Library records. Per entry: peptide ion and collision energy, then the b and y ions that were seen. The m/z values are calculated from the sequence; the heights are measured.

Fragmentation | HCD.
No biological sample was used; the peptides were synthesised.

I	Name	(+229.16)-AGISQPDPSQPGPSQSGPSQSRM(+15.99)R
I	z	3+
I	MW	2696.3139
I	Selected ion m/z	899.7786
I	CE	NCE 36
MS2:
175.119 -> 5 <y1>
301.207 -> 7 <b1>
358.229 -> 7 <b2>
471.313 -> 13 <b3>
558.345 -> 9 <b4>
686.403 -> 31 <b5>
744.355 -> 5 <y14(2+)>
898.483 -> 100 <b7>
900.426 -> 58 <y17(2+)>
1082.568 -> 5 <b9>
1210.627 -> 7 <b10>

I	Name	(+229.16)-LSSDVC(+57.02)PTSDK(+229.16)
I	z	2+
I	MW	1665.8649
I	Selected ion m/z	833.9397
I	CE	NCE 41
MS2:
343.254 -> 29 <b1>
376.276 -> 67 <y1>
430.286 -> 14 <b2>
491.303 -> 8 <y2>
517.318 -> 8 <b3>
578.335 -> 14 <y3>
619.300 -> 4 <y9(2+)>
632.345 -> 100 <b4>
679.382 -> 5 <y4>
731.414 -> 19 <b5>
776.435 -> 33 <y5>
891.444 -> 13 <b6>
936.466 -> 12 <y6>
988.497 -> 1 <b7>
1035.534 -> 6 <y7>
1291.604 -> 4 <b10>
1324.625 -> 4 <y10>

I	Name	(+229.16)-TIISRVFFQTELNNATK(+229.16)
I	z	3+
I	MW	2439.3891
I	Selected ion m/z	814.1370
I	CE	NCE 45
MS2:
331.218 -> 60 <b1>
376.276 -> 100 <y1>
400.763 -> 19 <b5(2+)>
444.302 -> 62 <b2>
477.323 -> 50 <y2>
523.832 -> 7 <b7(2+)>
548.361 -> 34 <y3>
557.386 -> 60 <b3>
597.366 -> 7 <b8(2+)>
644.418 -> 23 <b4>
662.403 -> 21 <y4>
711.919 -> 12 <b10(2+)>
776.446 -> 42 <y5>
800.519 -> 8 <b5>
832.982 -> 7 <b12(2+)>
889.530 -> 13 <y6>
890.004 -> 7 <b13(2+)>
1046.656 -> 6 <b7>
1193.724 -> 9 <b8>
1321.783 -> 4 <b9>

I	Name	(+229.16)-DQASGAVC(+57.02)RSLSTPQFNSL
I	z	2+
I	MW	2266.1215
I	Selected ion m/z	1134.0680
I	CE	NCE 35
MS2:
219.134 -> 9 <y2>
333.177 -> 4 <y3>
345.197 -> 100 <b1>
473.256 -> 49 <b2>
480.245 -> 5 <y4>
544.293 -> 32 <b3>
587.795 -> 9 <b9(2+)>
608.304 -> 2 <y5>
631.325 -> 28 <b4>
687.854 -> 9 <b11(2+)>
688.346 -> 30 <b5>
705.357 -> 39 <y6>
731.370 -> 19 <b12(2+)>
759.383 -> 32 <b6>
781.893 -> 23 <b13(2+)>
806.404 -> 5 <y7>
830.420 -> 9 <b14(2+)>
858.452 -> 30 <b7>
894.449 -> 51 <b15(2+)>
967.983 -> 19 <b16(2+)>
1018.482 -> 7 <b8>
1025.005 -> 37 <b17(2+)>
1068.521 -> 11 <b18(2+)>
1174.584 -> 5 <b9>
1249.654 -> 4 <y11>
1374.700 -> 4 <b11>
1409.684 -> 7 <y12>
1461.732 -> 5 <b12>
1508.753 -> 4 <y13>
1562.779 -> 12 <b13>
1579.790 -> 2 <y14>
1636.811 -> 7 <y15>
1723.843 -> 9 <y16>
1787.891 -> 2 <b15>
1794.880 -> 5 <y17>
1922.939 -> 7 <y18>

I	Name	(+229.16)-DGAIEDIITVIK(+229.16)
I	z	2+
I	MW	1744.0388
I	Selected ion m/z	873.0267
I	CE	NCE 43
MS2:
345.197 -> 42 <b1>
376.276 -> 78 <y1>
402.219 -> 29 <b2>
473.256 -> 70 <b3>
489.360 -> 39 <y2>
586.340 -> 29 <b4>
588.428 -> 15 <y3>
689.476 -> 20 <y4>
715.382 -> 15 <b5>
802.560 -> 9 <y5>
830.409 -> 100 <b6>
915.644 -> 5 <y6>
943.493 -> 28 <b7>
1030.671 -> 2 <y7>
1056.578 -> 11 <b8>
1157.625 -> 5 <b9>
1159.714 -> 2 <y8>
1256.694 -> 2 <b10>

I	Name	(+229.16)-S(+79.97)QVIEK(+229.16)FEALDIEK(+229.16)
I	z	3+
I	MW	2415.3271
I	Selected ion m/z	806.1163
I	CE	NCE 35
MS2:
376.276 -> 95 <y1>
397.169 -> 32 <b1>
505.318 -> 52 <y2>
612.344 -> 13 <b6(2+)>
618.402 -> 100 <y3>
624.296 -> 20 <b3>
685.878 -> 14 <b7(2+)>
733.429 -> 49 <y4>
750.399 -> 46 <b8(2+)>
775.963 -> 45 <y9(2+)>
785.918 -> 28 <b9(2+)>
840.485 -> 36 <y10(2+)>
842.460 -> 25 <b10(2+)>
846.513 -> 29 <y5>
866.422 -> 11 <b5>
897.027 -> 35 <y11(2+)>
899.973 -> 37 <b11(2+)>
917.551 -> 50 <y6>
946.561 -> 23 <y12(2+)>
956.515 -> 8 <b12(2+)>
1010.590 -> 34 <y13(2+)>
1021.037 -> 8 <b13(2+)>
1046.593 -> 18 <y7>
1193.661 -> 12 <y8>

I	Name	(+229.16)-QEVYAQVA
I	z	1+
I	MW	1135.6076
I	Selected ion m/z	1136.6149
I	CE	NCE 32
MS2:
358.229 -> 32 <b1>
487.271 -> 98 <b2>
586.340 -> 100 <b3>
749.403 -> 86 <b4>
820.440 -> 69 <b5>
948.499 -> 83 <b6>
1047.567 -> 28 <b7>

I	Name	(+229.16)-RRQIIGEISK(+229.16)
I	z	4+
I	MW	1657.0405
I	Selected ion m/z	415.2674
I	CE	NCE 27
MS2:
232.158 -> 9 <y2(2+)>
288.700 -> 1 <y3(2+)>
318.545 -> 2 <b6(3+)>
361.559 -> 48 <b7(3+)>
376.276 -> 29 <y1>
399.254 -> 10 <b8(3+)>
428.265 -> 6 <b9(3+)>
463.308 -> 68 <y2>
477.314 -> 6 <b6(2+)>
541.835 -> 100 <b7(2+)>
576.392 -> 4 <y3>
598.377 -> 11 <b8(2+)>

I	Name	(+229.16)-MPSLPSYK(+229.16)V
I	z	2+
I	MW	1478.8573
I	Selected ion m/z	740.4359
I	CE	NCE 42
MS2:
361.211 -> 100 <b1>
411.750 -> 3 <y5(2+)>
458.263 -> 7 <b2>
475.344 -> 26 <y2>
545.295 -> 32 <b3>
638.407 -> 14 <y3>
658.380 -> 17 <b4>
681.896 -> 2 <b8(2+)>
725.440 -> 10 <y4>
822.492 -> 61 <y5>
842.464 -> 3 <b6>
935.576 -> 5 <y6>
1005.528 -> 1 <b7>
1022.608 -> 4 <y7>
1119.661 -> 16 <y8>

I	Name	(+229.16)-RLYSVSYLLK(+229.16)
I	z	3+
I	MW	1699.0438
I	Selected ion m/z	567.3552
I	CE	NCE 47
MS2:
193.639 -> 19 <b1(2+)>
250.181 -> 5 <b2(2+)>
331.713 -> 5 <b3(2+)>
375.229 -> 22 <b4(2+)>
376.276 -> 100 <y1>
386.271 -> 17 <b1>
424.763 -> 8 <b5(2+)>
468.279 -> 18 <b6(2+)>
489.360 -> 77 <y2>
499.355 -> 5 <b2>
602.444 -> 24 <y3>
662.419 -> 6 <b3>
749.451 -> 9 <b4>
765.507 -> 5 <y4>
848.519 -> 3 <b5>
852.539 -> 4 <y5>
935.551 -> 10 <b6>
1098.615 -> 4 <b7>

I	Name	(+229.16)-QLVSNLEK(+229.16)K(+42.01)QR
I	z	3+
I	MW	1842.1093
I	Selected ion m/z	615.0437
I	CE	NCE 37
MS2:
175.119 -> 82 <y1>
303.178 -> 13 <y2>
358.229 -> 100 <b1>
415.774 -> 58 <y4(2+)>
471.313 -> 85 <b2>
473.283 -> 18 <y3>
480.295 -> 8 <y5(2+)>
536.837 -> 17 <y6(2+)>
570.381 -> 55 <b3>
593.859 -> 11 <y7(2+)>
637.375 -> 34 <y8(2+)>
657.413 -> 37 <b4>
685.924 -> 42 <b8(2+)>
686.909 -> 53 <y9(2+)>
743.451 -> 75 <y10(2+)>
770.977 -> 30 <b9(2+)>
771.456 -> 73 <b5>
830.541 -> 15 <y4>
835.006 -> 71 <b10(2+)>
884.540 -> 16 <b6>
959.584 -> 10 <y5>
1013.583 -> 22 <b7>
1072.668 -> 10 <y6>
1186.711 -> 9 <y7>
1273.743 -> 22 <y8>
1372.811 -> 10 <y9>
1485.895 -> 6 <y10>

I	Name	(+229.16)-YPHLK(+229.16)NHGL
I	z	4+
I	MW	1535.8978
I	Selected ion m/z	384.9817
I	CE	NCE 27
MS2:
132.102 -> 21 <y1>
189.123 -> 30 <y2>
314.176 -> 45 <b3(2+)>
326.182 -> 8 <y3>
366.567 -> 12 <b5(3+)>
370.718 -> 7 <b4(2+)>
382.231 -> 9 <y8(3+)>
393.234 -> 88 <b1>
399.245 -> 34 <y5(2+)>
404.582 -> 100 <b6(3+)>
440.225 -> 3 <y4>
450.268 -> 47 <b7(3+)>
455.787 -> 80 <y6(2+)>
469.275 -> 71 <b8(3+)>
490.286 -> 26 <b2>
524.317 -> 29 <y7(2+)>
549.347 -> 12 <b5(2+)>
572.843 -> 8 <y8(2+)>
606.369 -> 22 <b6(2+)>
627.345 -> 16 <b3>
797.483 -> 2 <y5>

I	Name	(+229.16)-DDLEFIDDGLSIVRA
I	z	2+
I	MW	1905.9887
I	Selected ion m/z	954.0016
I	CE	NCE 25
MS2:
246.156 -> 3 <y2>
345.197 -> 13 <b1>
460.224 -> 45 <b2>
545.341 -> 4 <y5>
573.308 -> 10 <b3>
702.351 -> 21 <b4>
715.446 -> 100 <y7>
830.473 -> 52 <y8>
849.419 -> 11 <b5>
909.478 -> 19 <b14(2+)>
962.503 -> 13 <b6>
1058.584 -> 7 <y10>
1077.530 -> 40 <b7>
1192.557 -> 60 <b8>
1205.652 -> 13 <y11>
1334.695 -> 3 <y12>
1447.779 -> 16 <y13>
1562.806 -> 6 <y14>